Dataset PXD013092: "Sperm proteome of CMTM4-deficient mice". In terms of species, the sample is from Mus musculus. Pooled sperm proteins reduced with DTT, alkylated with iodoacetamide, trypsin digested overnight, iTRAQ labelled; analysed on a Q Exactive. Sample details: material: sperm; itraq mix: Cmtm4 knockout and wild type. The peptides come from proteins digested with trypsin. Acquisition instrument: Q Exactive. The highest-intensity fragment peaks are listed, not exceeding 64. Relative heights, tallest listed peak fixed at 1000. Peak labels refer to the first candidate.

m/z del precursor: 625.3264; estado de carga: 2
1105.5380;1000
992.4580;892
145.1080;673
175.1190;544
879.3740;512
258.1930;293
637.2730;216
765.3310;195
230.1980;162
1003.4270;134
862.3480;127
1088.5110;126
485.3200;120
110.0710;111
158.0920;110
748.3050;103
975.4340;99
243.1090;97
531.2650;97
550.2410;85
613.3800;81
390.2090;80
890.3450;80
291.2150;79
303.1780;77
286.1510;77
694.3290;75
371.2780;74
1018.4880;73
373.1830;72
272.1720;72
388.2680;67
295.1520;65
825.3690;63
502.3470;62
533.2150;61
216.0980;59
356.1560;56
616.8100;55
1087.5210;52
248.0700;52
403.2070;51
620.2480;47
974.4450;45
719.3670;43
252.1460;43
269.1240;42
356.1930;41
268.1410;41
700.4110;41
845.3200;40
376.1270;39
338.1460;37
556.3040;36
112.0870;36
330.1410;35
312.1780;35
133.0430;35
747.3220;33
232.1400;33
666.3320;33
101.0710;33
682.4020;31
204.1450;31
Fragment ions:
175.1190: y1
303.1780: y2
390.2090: y3
550.2410: y4
637.2730: y5
765.3310: y6
879.3740: y7
992.4580: y8
258.1930: b1
371.2780: b2
485.3200: b3
613.3800: b4
700.4110: b5
158.0920: y1-NH3
286.1510: y2-NH3
373.1830: y3-NH3
533.2150: y4-NH3
620.2480: y5-NH3
747.3220: y6-H2O
748.3050: y6-NH3
862.3480: y7-NH3
974.4450: y8-H2O
975.4340: y8-NH3
682.4020: b5-H2O
230.1980: a1
616.8100: parent-NH3++
216.0980: QS internal
243.1090: NQ internal
248.0700: SC(cam) internal
330.1410: NQS internal
356.1930: LNQ internal
376.1270: QSC(cam) internal
101.0710: Q immonium
112.0870: R-NH3 immonium
133.0430: C(cam) immonium
145.1080: tag ion
Candidate sequences:
- (itraq4)-ILNQSC(cam)SQR (confident, 99%)
Formula: C47[13C]3H88N17[15N]O17S
Explained intensity: 67%
Cleavages seen: 8 of 8
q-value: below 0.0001
From protein: Coiled-coil domain-containing protein 116 (Ccdc116, Q80X53)
Residues: 209-217
Protein's organism: Mus musculus
Order not shown by the fragments: none